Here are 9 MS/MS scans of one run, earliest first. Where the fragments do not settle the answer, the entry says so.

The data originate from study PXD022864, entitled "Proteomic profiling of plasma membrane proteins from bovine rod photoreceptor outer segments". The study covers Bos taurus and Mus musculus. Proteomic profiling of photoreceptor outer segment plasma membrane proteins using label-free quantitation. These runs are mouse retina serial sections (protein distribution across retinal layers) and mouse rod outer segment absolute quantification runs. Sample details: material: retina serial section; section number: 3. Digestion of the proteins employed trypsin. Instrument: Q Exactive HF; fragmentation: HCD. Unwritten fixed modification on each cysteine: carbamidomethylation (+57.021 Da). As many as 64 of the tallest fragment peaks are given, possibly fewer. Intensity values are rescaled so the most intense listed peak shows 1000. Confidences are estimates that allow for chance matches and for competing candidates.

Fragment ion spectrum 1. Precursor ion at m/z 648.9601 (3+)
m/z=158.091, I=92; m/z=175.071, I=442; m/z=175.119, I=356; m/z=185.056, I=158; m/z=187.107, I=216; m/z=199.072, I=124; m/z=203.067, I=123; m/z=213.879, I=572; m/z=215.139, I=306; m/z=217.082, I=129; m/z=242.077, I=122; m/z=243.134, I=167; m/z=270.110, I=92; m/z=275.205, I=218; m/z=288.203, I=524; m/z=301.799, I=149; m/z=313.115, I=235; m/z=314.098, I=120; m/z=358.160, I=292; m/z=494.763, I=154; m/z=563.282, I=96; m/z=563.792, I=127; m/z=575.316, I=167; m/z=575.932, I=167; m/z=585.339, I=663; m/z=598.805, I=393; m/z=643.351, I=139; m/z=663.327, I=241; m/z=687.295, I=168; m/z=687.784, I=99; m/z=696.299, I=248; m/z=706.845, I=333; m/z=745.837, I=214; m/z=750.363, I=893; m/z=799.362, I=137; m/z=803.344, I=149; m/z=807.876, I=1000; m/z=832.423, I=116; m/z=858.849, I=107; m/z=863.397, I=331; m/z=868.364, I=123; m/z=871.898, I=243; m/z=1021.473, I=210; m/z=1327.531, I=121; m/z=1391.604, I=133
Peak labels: 175.119 (y1), 288.203 (y2), 575.316 (y5), 832.423 (y7), 494.763 (y8(2+)), 563.282 (y9(2+)), 598.805 (y10(2+)), 663.327 (y11(2+)), 706.845 (y12(2+)), 750.363 (y13(2+)), 807.876 (y14(2+)), 871.898 (y15(2+)), 203.067 (b2), 158.091 (y1-NH3), 799.362 (y14-NH3(2+)), 863.397 (y15-NH3(2+)), 185.056 (b2-H2O), 313.115 (b3-H2O), 314.098 (b3-NH3), 175.071 (a2), 199.072 (int(SE-H2O)), 215.139 (int(EL-CO)), 217.082 (int(SE)), 243.134 (int(EL))
Top candidate: DSQDSSEAHRQEASELR
ID confidence: 0.99
PTMs: none
Formula: C75H121N27O34
Cleavages seen: 12 of 16

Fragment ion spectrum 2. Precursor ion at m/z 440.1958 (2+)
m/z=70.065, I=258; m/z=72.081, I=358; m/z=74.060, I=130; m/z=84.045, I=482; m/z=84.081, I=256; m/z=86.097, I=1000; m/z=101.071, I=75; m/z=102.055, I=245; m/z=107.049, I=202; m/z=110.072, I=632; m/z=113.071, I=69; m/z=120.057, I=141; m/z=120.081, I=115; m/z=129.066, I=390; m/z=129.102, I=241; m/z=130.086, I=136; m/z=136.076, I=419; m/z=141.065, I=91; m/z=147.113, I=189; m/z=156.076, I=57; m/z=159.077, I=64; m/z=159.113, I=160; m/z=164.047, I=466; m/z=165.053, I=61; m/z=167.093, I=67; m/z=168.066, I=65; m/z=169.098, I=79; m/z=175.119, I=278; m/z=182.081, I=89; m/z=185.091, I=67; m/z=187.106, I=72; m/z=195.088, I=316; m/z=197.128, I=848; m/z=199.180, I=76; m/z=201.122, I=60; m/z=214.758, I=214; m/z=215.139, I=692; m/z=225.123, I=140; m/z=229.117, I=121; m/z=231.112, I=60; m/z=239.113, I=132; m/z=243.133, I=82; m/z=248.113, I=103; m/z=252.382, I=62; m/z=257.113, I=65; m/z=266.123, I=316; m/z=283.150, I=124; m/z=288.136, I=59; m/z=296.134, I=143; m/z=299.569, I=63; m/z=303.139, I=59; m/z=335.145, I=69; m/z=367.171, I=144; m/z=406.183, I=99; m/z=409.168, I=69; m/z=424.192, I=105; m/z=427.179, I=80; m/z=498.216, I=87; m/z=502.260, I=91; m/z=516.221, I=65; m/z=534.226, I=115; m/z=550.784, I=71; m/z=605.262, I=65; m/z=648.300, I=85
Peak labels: none made
Top candidate: no confident match

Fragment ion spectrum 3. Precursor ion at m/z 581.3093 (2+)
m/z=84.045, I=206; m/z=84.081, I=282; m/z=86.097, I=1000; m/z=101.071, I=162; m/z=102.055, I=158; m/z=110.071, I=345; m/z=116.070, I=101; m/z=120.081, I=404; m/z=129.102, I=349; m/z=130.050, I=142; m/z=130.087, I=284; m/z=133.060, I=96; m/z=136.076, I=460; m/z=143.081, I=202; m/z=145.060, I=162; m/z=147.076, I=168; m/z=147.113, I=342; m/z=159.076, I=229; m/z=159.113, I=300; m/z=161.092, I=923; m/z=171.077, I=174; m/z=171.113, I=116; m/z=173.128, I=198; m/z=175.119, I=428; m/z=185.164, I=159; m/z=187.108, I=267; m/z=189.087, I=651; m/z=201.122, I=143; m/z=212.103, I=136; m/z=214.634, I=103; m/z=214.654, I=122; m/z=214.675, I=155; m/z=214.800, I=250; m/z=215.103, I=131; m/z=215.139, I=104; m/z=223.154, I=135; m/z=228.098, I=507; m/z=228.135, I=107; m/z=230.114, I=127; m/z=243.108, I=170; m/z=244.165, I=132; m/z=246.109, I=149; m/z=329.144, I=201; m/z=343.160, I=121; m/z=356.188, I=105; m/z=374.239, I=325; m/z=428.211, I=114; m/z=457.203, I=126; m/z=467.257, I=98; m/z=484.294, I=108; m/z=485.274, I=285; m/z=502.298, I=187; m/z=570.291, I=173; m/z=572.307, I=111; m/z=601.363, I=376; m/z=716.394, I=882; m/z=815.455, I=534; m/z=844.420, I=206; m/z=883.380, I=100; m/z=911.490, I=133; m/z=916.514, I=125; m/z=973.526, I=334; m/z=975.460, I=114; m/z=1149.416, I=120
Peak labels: 147.113 (y1), 374.239 (y3), 502.298 (y4), 601.363 (y5), 716.394 (y6), 815.455 (y7), 916.514 (y8), 973.526 (y9), 189.087 (b2), 246.109 (b3), 129.102 (y1-H2O), 130.087 (y1-NH3), 485.274 (y4-NH3), 171.077 (b2-H2O), 228.098 (b3-H2O), 329.144 (b4-H2O), 428.211 (b5-H2O), 161.092 (a2), 572.307 (precursor-H2O(2+)), 145.060 (int(SG)), 159.076 (int(GT)), 173.128 (int(TV-CO)), 187.108 (int(VD-CO)), 201.122 (int(TV)), 215.103 (int(VD)), 228.135 (int(VQ)), 243.108 (int(QN)), 343.160 (int(DVQ)), 457.203 (int(DVQN)), 84.045 (immonium Q-NH3), 84.081 (immonium K-NH3), 86.097 (immonium L/I), 101.071 (immonium Q)
Top candidate: TSGTVDVQNLK
ID confidence: 0.99
PTMs: none
Formula: C48H84N14O19
Cleavages seen: 8 of 10

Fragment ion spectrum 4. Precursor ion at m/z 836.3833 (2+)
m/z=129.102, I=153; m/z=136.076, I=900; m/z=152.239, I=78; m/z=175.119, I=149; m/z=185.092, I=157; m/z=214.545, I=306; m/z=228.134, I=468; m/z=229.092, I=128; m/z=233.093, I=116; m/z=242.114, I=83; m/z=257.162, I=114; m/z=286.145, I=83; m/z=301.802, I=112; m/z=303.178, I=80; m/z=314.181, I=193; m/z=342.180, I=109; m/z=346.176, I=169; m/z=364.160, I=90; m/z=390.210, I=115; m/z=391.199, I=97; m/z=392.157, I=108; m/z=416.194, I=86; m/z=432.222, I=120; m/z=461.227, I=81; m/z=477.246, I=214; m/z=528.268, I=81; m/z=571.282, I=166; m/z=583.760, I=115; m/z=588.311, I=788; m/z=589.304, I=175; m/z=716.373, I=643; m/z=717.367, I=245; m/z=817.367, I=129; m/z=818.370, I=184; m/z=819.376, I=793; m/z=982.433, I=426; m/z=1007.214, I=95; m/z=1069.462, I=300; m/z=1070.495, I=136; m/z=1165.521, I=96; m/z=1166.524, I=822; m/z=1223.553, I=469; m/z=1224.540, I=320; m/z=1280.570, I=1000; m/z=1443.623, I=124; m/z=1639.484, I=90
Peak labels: none made
Top candidate: no reliable match

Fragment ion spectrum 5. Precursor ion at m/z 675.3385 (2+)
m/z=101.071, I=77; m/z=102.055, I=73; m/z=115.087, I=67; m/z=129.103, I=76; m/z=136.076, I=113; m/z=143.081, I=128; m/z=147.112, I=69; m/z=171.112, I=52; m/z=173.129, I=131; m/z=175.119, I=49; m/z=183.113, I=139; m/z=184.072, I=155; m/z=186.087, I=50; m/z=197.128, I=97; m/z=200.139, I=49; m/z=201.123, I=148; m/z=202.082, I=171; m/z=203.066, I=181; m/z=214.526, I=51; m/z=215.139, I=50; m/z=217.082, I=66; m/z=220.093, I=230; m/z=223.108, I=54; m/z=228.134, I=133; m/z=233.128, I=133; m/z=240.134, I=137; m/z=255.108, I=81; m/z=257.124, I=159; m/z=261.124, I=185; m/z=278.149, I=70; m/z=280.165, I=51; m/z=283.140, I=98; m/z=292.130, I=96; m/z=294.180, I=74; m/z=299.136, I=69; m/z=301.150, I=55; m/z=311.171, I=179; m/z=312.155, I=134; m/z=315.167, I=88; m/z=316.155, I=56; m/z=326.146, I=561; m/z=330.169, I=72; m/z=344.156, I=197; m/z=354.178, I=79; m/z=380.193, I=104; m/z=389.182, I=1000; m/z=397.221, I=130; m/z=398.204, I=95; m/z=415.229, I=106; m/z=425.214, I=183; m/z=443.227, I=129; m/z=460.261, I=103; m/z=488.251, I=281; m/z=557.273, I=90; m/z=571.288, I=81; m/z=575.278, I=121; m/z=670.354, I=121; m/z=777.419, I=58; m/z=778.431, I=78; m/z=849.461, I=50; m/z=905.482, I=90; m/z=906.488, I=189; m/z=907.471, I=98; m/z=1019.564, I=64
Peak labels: none made
Top candidate: unidentified

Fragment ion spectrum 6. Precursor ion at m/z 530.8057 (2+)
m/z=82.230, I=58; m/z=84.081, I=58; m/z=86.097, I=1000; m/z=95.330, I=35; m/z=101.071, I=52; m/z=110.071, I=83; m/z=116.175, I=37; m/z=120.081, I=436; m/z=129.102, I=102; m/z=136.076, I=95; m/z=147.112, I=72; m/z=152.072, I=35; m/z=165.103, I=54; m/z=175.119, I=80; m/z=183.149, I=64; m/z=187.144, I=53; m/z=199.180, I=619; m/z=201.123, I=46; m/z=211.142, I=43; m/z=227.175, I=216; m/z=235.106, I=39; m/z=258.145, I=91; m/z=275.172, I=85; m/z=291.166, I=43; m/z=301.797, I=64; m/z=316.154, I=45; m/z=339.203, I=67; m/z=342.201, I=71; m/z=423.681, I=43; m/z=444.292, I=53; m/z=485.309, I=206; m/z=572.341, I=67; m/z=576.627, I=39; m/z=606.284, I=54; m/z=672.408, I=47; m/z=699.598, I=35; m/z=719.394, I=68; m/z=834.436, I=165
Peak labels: 147.112 (y1), 275.172 (y2), 485.309 (y4), 572.341 (y5), 834.436 (y7), 227.175 (b2), 342.201 (b3), 129.102 (y1-H2O), 258.145 (y2-NH3), 199.180 (a2), 183.149 (int(PI-CO)), 211.142 (int(PI)), 235.106 (int(FS)), 339.203 (int(PIQ)), 84.081 (immonium K-NH3), 86.097 (immonium L/I), 101.071 (immonium Q), 120.081 (immonium F)
Top candidate: LLDFSPIQK
ID confidence: 0.99
PTMs: none
Formula: C50H81N11O14
Cleavages seen: 6 of 8

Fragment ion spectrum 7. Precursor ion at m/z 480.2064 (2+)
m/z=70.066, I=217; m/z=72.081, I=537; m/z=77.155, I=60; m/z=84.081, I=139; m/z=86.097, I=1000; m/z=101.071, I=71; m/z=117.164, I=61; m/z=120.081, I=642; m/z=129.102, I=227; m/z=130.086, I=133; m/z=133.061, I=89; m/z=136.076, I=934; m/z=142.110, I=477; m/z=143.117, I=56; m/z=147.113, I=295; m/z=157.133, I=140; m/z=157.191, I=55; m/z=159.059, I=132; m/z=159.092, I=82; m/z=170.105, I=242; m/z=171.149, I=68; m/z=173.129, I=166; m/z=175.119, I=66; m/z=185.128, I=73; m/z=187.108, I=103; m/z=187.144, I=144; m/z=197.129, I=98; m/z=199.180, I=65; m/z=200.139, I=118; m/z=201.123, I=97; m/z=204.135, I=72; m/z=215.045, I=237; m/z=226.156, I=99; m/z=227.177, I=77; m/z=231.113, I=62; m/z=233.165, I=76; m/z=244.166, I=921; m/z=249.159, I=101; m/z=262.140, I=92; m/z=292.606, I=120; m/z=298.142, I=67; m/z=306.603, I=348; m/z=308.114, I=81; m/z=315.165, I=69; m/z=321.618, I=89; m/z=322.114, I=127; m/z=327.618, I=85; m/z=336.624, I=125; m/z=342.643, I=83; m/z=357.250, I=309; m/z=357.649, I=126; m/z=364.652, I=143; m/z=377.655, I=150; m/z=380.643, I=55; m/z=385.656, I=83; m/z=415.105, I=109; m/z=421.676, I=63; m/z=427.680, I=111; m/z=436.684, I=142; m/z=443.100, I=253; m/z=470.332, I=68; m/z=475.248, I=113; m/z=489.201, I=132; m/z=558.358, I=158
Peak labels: none made
Top candidate: not identified

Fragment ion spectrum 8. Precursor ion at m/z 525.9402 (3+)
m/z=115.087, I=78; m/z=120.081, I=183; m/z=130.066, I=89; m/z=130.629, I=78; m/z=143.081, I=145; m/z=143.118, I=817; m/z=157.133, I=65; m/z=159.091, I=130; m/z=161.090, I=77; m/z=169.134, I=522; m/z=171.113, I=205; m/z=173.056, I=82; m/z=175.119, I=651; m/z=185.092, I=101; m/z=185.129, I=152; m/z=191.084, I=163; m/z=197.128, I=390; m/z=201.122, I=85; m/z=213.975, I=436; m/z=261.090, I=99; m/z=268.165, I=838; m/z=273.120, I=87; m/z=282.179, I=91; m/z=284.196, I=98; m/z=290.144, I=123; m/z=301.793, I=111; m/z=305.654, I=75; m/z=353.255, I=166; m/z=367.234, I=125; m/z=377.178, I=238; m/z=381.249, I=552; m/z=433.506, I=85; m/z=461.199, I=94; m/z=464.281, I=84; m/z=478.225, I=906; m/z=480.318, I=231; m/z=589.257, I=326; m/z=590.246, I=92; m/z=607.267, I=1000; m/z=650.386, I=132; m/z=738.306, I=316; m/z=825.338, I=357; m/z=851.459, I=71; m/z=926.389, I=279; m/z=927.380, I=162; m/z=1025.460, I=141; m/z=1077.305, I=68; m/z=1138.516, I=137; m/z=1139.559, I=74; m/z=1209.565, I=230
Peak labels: 175.119 (y1), 290.144 (y2), 377.178 (y3), 478.225 (y4), 607.267 (y5), 738.306 (y6), 825.338 (y7), 926.389 (y8), 1025.460 (y9), 1209.565 (y11), 171.113 (b2), 268.165 (b3), 367.234 (b4), 273.120 (y2-NH3), 461.199 (y4-NH3), 589.257 (y5-H2O), 590.246 (y5-NH3), 143.118 (a2), 157.133 (int(AL-CO)), 169.134 (int(PV-CO)), 185.129 (int(AL)), 197.128 (int(PV)), 201.122 (int(VT)), 261.090 (int(ME)), 284.196 (int(VAL)), 381.249 (int(LPVA)), 480.318 (int(PVALV))
Top candidate: GLPVALVTSMETSDR
ID confidence: 0.98
PTMs: none
Formula: C66H114N18O24S
Cleavages seen: 12 of 14

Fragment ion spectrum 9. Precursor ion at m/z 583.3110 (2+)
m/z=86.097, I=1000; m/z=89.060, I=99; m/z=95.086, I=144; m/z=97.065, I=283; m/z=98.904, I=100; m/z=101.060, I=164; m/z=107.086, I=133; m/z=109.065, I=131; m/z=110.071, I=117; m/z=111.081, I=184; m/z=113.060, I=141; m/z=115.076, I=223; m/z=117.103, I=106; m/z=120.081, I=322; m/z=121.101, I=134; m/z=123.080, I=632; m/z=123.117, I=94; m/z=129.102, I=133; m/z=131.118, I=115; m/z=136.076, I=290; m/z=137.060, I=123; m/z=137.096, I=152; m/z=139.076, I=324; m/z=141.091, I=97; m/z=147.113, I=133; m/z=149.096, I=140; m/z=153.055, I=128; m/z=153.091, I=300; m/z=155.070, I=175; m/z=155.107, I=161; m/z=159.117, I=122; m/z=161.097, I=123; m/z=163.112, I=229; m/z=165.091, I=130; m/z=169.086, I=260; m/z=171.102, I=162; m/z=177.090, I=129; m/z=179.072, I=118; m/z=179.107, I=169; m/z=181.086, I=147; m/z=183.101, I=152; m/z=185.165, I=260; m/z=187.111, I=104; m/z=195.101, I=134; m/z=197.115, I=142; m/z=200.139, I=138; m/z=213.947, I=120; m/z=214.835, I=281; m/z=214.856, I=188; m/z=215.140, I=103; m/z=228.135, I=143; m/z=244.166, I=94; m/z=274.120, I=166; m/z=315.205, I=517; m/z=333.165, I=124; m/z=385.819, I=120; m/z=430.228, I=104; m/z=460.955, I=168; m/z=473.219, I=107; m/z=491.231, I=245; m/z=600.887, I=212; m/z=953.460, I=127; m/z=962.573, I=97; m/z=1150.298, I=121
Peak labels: none made
Top candidate: no peptide assigned